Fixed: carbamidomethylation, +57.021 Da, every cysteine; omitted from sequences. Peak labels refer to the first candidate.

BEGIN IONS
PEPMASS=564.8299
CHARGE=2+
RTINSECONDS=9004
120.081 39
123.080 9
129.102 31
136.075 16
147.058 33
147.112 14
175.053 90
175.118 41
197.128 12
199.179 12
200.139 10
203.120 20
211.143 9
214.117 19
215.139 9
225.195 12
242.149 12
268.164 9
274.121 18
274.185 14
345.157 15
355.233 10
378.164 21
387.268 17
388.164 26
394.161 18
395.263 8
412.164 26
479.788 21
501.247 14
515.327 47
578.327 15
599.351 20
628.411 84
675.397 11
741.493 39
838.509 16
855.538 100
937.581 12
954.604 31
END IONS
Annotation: {"147.058": "a1", "175.053": "b1", "175.118": "y1", "214.117": "internal-VN", "242.149": "internal-LQ", "274.121": "b2", "274.185": "y2", "355.233": "internal-LLQ", "387.268": "y3", "388.164": "b3", "501.247": "b4", "515.327": "y4", "628.411": "y5", "741.493": "y6", "838.509": "y7-NH3", "855.538": "y7", "937.581": "y8-NH3", "954.604": "y8"}
Best candidate: [Carbamyl]-MVNLLQIVR
How sure: 99%
Other contenders: none in contention
Modified residues: carbamylation on the N-terminus | Mass error: -2.9 ppm | Intensity explained: 64% | Protein: NADH dehydrogenase [ubiquinone] 1 beta subcomplex subunit 1 (NDUFB1, O75438) | Residues: 1-9 | Protein's organism: Homo sapiens | Neutral mass: 1127.645 Da

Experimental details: organism=Homo sapiens. The sample: run type: fraction series; strain: HEK293; material: cells; dose: 1 mg peptide; fraction: 04. Protease: trypsin. Fragmentation method: HCD.